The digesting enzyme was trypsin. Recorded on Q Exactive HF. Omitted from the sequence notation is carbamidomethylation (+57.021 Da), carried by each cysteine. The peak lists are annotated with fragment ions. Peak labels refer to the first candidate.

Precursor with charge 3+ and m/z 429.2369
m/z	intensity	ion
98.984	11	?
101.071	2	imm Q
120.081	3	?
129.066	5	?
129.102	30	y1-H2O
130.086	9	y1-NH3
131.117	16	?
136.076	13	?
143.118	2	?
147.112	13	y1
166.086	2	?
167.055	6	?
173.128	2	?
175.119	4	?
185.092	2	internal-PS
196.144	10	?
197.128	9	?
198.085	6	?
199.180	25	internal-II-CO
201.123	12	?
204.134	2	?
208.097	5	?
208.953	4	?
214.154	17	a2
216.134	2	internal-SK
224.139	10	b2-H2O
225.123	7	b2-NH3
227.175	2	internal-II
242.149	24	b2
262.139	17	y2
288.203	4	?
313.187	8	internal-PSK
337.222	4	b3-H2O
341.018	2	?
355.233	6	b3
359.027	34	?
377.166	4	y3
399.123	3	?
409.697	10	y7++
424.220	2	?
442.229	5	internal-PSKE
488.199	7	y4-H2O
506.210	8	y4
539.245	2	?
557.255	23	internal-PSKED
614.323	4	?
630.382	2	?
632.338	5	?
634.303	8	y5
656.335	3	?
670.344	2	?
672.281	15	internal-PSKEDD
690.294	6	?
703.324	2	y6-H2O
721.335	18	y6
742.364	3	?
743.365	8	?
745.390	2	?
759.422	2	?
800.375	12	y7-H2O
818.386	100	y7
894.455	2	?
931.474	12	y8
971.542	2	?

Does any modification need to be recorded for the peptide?
No, none.

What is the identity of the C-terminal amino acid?
That is lysine (K).

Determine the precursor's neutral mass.
It comes to 1284.689 Da, via (m/z − 1.00728) × 3.

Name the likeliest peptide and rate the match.
IQIIPSKEDDK
Assignment confidence: secure, 99%

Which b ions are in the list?
b2 and b3.

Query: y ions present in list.
y1, y2, y3, y4, y5, y6, y7 and y8.